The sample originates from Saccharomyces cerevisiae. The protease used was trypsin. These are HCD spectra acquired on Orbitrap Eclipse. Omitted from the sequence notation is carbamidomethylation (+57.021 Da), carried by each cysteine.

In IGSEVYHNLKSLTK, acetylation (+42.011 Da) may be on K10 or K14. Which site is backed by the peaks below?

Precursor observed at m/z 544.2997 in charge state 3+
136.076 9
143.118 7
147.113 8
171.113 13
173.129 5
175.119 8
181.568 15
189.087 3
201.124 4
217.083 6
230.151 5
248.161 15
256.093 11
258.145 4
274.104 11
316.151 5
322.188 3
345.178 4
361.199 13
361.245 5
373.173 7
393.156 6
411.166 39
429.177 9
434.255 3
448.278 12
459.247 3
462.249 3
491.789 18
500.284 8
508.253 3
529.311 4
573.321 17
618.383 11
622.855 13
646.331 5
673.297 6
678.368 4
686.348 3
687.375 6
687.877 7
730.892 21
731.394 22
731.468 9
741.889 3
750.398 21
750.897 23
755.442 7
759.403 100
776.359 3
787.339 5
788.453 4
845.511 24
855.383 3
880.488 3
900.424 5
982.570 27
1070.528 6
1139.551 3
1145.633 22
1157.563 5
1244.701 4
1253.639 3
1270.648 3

Modification site K10, peptide IGSEVYHNLK[Acetyl]SLTK. The modification must be on K10, not on K14, to fit y1 at 147.113, y2 at 248.161 and y4 at 448.278.

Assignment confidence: very strong, 99%
Fragment annotation: 759.403 y13++, 982.570 y8, 845.511 y7, 750.897 y13-NH3++, 1145.633 y9, 731.394 y12++ 13C, 750.398 y13-H2O++, 730.892 y12++, 491.789 y8++, 573.321 y9++, 248.161 y2, 171.113 b2, 622.855 y10++, 448.278 y4, 274.104 internal-GSE, 256.093 internal-GSE-H2O, 618.383 y5, 136.076 imm Y, 731.468 y6, 147.113 y1, 373.173 internal-GSEV, 143.118 a2, 687.877 y11++ 13C, 217.083 internal-SE, 687.375 y11++, 900.424 b8, 230.151 a3, 361.245 y3, 316.151 internal-SEV, 173.129 internal-SL-CO, 678.368 y11-H2O++, 258.145 b3, 201.124 internal-SL, 1244.701 y10, 1270.648 b11, 189.087 internal-SE-CO